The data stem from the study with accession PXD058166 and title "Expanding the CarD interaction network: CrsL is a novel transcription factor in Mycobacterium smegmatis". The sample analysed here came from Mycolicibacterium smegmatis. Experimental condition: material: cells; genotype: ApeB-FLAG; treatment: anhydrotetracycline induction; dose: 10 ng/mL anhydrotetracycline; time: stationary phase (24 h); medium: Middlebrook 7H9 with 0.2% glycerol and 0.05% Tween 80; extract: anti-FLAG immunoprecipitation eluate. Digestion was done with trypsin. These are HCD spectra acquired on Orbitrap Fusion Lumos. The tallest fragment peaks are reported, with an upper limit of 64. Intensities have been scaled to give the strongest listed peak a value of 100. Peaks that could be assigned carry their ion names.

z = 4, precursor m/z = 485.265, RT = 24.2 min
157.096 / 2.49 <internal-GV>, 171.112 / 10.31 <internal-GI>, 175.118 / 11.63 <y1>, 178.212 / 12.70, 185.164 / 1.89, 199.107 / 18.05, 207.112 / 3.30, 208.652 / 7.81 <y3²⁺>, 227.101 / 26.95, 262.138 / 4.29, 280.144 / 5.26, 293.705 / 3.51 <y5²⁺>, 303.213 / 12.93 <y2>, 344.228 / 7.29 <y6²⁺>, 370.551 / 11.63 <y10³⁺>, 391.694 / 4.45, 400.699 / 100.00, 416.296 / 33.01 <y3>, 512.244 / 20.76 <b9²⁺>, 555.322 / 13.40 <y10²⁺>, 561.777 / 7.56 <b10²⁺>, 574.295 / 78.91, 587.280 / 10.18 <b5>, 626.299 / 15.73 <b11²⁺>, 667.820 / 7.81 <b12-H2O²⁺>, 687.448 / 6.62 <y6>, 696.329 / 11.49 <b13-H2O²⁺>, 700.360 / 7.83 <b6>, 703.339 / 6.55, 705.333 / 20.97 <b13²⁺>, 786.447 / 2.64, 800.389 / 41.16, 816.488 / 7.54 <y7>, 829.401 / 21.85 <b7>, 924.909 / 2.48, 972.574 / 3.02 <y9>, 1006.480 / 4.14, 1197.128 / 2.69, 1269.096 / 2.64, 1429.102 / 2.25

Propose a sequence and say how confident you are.
SDREVLEHGVETGIIKR (near certain, 99%)

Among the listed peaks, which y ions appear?
y1, y2, y3, y5, y6, y7, y9 and y10.

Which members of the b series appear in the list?
b5, b6, b7, b9, b10, b11 and b13.

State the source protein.
Cytochrome bc1 complex cytochrome b subunit (MSMEG_4263, A0R052), residues 436 to 452.